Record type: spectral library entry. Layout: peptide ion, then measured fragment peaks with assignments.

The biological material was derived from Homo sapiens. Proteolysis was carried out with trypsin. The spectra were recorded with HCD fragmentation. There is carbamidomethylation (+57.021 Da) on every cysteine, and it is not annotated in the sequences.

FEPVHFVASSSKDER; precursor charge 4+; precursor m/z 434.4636
```text
• 120.080/100 "F immonium"
• 110.071/31 "H immonium"
• 129.101/28
• 249.122/27 "a2"
• 304.160/25 "y2"
• 175.118/15 "y1"
• 169.132/15
• 421.539/14 "y11+++"
• 879.411/14 "y8"
• 185.164/10
• 631.807/10 "y11++"
• 978.478/9 "y9"
• 285.133/9 "int. HF"
• 808.374/9 "y7"
• 419.186/8 "y3"
• 219.148/7
• 634.311/7 "y5"
• 626.303/7
• 440.209/6 "y8++"
• 721.342/6 "y6"
• 277.117/6 "b2"
• 563.277/5 "y10++"
• 237.134/5 "int. VH"
• 257.138/5 "int. HF-CO"
• 664.340/5
• 1125.544/5 "y10"
• 425.206/5
• 317.660/4 "y5++"
• 763.405/4
• 334.185/4 "int. PVH"
• 366.191/3
• 523.923/3
• 547.281/3 "y4"
• 361.175/3 "y6++"
• 384.201/3 "int. VHF"
• 964.540/3
• 592.279/3 "b5-H2O"
• 638.307/3
• 770.381/3
• 834.446/2
• 905.479/2
• 739.383/2
• 762.388/2
• 976.520/2
• 711.393/2
• 822.396/1
```
Match confidence: 0.99

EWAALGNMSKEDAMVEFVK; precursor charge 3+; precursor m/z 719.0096
```text
• 369.155/100 "b3-H2O"
• 120.081/75 "F immonium"
• 129.102/69 "y1-H2O"
• 298.118/65 "b2-H2O"
• 130.065/56
• 157.061/55
• 288.134/53 "a2"
• 792.872/47 "y14++"
• 147.113/45 "y1"
• 920.953/40 "y17++ 13C"
• 270.124/40
• 1067.506/35 "y9"
• 849.415/33 "y15++"
• 920.452/32 "y17++"
• 440.192/32 "b4-H2O"
• 885.436/30 "y16++ 13C"
• 155.081/27
• 246.181/26 "y2"
• 1282.636/25 "y11"
• 874.113/24
• 884.933/24 "y16++"
• 393.249/23 "y3"
• 341.161/21
• 522.292/20 "y4"
• 938.465/19 "y8"
• 316.129/18 "b2"
• 280.108/16
• 1195.602/15 "y10"
• 621.361/14 "y5"
• 752.401/12 "y6"
• 784.872/12
• 285.155/11 "int. LGN"
• 387.166/10 "b3"
• 1192.496/8
• 1413.676/6 "y12"
• 641.820/6 "y11++"
• 1017.465/6
• 1049.498/6 "y9-H2O"
• 1069.069/6
• 598.306/6 "y10++"
• 947.995/6
• 1077.468/6
• 1219.542/6
• 1132.605/5
• 647.279/5
• 458.202/4 "b4"
• 1447.654/4
• 412.198/4
• 1306.583/4
• 1305.578/4
• 1148.507/4
• 546.221/4
• 1339.560/4
• 553.276/4 "b5-H2O"
• 1584.739/3 "y14"
• 504.281/3 "y4-H2O"
• 662.274/3
• 427.230/3
• 1376.612/3
• 476.280/3
• 1247.577/2
• 1439.642/2
• 1318.606/2
• 1438.638/2
```
Match confidence: 0.99